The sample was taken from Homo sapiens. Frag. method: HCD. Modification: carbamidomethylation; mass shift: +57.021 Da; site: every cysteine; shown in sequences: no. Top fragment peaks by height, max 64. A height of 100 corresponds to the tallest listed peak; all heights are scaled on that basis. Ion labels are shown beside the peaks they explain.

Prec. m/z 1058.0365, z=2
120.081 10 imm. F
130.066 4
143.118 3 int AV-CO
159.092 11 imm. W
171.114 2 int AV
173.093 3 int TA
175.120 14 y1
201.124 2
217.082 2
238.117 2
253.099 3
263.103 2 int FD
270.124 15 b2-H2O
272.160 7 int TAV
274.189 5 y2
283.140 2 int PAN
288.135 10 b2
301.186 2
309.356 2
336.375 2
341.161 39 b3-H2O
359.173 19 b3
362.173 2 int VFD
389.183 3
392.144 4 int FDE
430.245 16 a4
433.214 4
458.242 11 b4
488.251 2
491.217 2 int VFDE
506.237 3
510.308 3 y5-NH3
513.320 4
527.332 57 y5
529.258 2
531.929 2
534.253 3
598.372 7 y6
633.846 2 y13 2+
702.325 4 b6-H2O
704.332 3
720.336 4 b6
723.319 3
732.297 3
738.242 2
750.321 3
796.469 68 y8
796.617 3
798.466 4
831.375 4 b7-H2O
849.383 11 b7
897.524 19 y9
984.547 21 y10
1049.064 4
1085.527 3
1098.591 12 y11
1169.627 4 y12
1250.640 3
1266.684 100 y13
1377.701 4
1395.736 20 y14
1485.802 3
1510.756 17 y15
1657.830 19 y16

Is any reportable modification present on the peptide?
No, nothing to report.

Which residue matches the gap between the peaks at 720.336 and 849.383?
The two peaks differ by 129.047; this matches glutamate (E), residue mass 129.043.

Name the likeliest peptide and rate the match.
  WTAVFDEPANSTPTAPGVVR [99%]